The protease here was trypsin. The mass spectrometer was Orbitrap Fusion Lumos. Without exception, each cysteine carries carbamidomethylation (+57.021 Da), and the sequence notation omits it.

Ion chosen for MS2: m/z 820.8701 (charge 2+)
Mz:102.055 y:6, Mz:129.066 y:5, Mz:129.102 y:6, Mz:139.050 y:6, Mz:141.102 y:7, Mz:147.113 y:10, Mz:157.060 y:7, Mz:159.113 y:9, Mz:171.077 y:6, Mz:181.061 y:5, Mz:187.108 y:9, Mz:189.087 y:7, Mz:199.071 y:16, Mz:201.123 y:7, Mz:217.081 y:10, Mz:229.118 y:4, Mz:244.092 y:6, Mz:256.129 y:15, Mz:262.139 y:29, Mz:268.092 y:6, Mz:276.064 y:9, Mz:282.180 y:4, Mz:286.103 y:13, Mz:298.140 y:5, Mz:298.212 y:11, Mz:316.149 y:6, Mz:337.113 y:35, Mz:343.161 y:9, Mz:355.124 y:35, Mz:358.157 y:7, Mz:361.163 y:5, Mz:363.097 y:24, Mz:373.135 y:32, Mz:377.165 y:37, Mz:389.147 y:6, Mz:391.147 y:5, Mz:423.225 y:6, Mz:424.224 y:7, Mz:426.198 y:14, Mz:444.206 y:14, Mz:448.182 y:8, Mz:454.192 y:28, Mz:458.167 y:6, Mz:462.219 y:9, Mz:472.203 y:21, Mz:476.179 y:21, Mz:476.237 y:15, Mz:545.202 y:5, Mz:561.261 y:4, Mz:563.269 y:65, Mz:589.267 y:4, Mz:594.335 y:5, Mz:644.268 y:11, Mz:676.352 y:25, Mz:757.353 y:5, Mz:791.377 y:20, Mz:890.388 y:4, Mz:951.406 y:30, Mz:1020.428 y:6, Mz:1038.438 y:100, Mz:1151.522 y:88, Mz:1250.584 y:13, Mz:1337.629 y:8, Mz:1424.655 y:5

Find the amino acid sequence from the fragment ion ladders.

For precursor m/z 820.8701 and charge 2+: neutral mass 1639.726 Da.

With water plus a proton (19.018) as the starting point, the y ladder from the C-terminus reads:
y1 147.113: +128.095 = K
y2 262.139: +115.026 = D
y3 377.165: +115.026 = D
y4 476.237: +99.072 = V
y5 563.269: +87.032 = S
y6 676.352: +113.083 = L/I
y7 791.377: +115.025 = D
y8 951.406: +160.029 = C(+57.02)
y9 1038.438: +87.032 = S
y10 1151.522: +113.084 = L/I
y11 1250.584: +99.062 = V
y12 1337.629: +87.045 = S
y13 1424.655: +87.026 = S
From: last y ion; to: whole peptide (MH+); difference: 216.08 = a gap, perhaps D + T, or E + S

From the N-terminus, the b series, with one proton (1.007) as its origin:
b2 217.081: +216.074 = a gap, perhaps D + T, or E + S
b4 391.147: +174.066 = maybe S + S

The steps fix {216.074}SSVLSCDLSVDDK, where a mass stands for residues that they leave open. L is written for L/I.

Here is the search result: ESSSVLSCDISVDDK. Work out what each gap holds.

ES accounts for the 216.074 gap (calc. 216.075).
Peptide mass: 1639.725 Da (calculated).

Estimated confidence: confident, 99%
Fragment annotation:
- a1, 102.055
- y1-H2O, 129.102
- y1, 147.113
- internal SV-CO, 159.113
- internal SV, 187.108
- a2, 189.087
- b2-H2O, 199.071
- internal LS, 201.123
- b2, 217.081
- internal DI, 229.118
- y2, 262.139
- internal CD, 276.064
- b3-H2O, 286.103
- internal DIS-H2O, 298.140
- internal DIS, 316.149
- internal SCD, 363.097
- b4-H2O, 373.135
- y3, 377.165
- internal CDI, 389.147
- b4, 391.147
- b5-H2O, 472.203
- internal LSCD, 476.179
- y4, 476.237
- y5, 563.269
- y6, 676.352
- y7, 791.377
- y8, 951.406
- y9-H2O, 1020.428
- y9, 1038.438
- y10, 1151.522
- y11, 1250.584
- y12, 1337.629
- y13, 1424.655